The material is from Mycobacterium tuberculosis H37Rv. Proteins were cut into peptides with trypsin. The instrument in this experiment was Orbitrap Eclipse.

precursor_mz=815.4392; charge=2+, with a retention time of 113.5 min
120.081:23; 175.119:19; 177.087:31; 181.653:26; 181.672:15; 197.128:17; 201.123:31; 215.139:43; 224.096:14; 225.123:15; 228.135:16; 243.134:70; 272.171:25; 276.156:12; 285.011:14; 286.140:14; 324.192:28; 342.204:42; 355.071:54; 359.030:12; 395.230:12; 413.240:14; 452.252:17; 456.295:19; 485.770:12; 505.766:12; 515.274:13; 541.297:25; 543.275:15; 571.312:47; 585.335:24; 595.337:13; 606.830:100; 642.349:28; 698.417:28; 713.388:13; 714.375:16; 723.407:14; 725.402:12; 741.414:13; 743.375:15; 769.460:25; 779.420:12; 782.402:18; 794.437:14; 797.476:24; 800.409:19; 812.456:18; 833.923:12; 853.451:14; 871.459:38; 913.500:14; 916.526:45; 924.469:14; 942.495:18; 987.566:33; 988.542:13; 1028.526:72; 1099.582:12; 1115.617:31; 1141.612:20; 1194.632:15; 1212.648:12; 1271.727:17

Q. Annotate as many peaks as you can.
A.
- 177.09: y2 +TG
- 276.16: y3 +V
- 243.13: b2 +EL
- 342.20: b3 +V
- 413.24: b4 +A
- 541.30: b6 +GA
- 741.41: b8 +SL
- 812.46: b9 +A
- 913.50: b10 +T
- 1028.53: b11 +D
- 1141.61: b12 +I
- 1212.65: b13 +A
- 800.41: y9-H2O
- 871.46: y10-H2O
- 225.12: b2-H2O
- 324.19: b3-H2O
- 395.23: b4-H2O
- 452.25: b5-H2O
- 723.41: b8-H2O
- 794.44: b9-H2O
- 1194.63: b13-H2O
- 215.14: a2
- 228.14: internal VAG

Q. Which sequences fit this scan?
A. ELVAGASLATDIAAAVTG
Probability correct: 99%